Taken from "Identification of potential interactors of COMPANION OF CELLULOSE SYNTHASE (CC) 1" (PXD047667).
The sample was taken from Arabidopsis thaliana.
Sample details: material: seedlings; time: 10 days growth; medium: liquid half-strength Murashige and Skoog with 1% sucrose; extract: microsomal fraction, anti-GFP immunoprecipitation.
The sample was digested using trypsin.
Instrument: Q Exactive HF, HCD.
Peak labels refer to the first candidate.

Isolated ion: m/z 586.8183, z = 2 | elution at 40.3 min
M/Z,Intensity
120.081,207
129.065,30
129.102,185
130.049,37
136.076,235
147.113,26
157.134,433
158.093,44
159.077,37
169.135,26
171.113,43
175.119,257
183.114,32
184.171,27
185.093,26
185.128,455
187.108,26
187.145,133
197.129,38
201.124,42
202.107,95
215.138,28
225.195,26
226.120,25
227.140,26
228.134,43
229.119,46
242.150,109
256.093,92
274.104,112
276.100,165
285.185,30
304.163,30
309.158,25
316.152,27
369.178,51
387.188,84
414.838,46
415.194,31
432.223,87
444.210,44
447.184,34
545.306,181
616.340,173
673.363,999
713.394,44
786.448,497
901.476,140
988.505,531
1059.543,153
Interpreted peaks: internal-GA = 129.07; a2 = 157.13; y1-NH3 = 158.09; internal-AS = 159.08; internal-LG = 171.11; y1 = 175.12; b2 = 185.13; internal-DL-CO = 201.12; internal-DL = 229.12; internal-LQ = 242.15; internal-ASD-H2O = 256.09; internal-ASD = 274.10; y2 = 304.16; internal-SDL = 316.15; b4-H2O = 369.18; b4 = 387.19; y3-NH3 = 415.19; y3 = 432.22; y4 = 545.31; y5 = 616.34; y6 = 673.36; y7 = 786.45; y8 = 901.48; y9 = 988.51; y10 = 1059.54
Candidate: LASDLGALQER, almost certain, 99%
PTMs: none | Formula: C49H85N15O18 | Matched intensity: 74% | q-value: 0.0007 | Observed mass: 1171.622 Da